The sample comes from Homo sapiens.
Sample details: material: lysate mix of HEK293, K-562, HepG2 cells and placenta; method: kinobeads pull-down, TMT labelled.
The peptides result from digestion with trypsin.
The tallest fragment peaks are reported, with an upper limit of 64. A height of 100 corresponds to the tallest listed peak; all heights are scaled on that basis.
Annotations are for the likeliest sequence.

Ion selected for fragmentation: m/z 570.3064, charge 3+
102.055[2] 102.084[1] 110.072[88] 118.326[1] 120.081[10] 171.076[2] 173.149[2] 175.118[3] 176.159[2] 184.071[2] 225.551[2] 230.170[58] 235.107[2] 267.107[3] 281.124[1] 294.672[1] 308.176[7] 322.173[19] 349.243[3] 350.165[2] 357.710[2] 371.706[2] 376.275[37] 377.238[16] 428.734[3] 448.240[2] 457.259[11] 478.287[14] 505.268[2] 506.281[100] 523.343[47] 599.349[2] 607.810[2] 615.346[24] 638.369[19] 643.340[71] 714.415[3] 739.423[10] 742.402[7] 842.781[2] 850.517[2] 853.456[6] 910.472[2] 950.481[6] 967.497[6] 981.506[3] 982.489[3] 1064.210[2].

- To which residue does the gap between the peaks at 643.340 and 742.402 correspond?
  The interval measures 99.062 and matches valine (V), residue mass 99.068.

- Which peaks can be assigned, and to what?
  376.275 y(1) | 523.343 y(2) | 638.369 y(3) | 739.423 y(4) | 853.456 y(5) | 967.497 y(6) | 377.238 b(1) | 506.281 b(2) | 643.340 b(3) | 322.173 b(3) 2+ | 742.402 b(4) | 371.706 b(4) 2+ | 428.734 b(5) 2+ | 950.481 y(6)-NH3 | 349.243 a(1) | 478.287 a(2) | 615.346 a(3) | 714.415 a(4) | 267.107 int. EH | 102.055 Imm-E | 110.072 Imm-H | 120.081 Imm-F | 230.170 whole tag

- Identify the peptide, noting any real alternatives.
  [+229.1629]-FEHVNNTDFK[+229.1629]
Confidence: 99%

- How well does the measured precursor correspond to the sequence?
  Since the calculated m/z is 570.3068, the error works out to -0.7 ppm.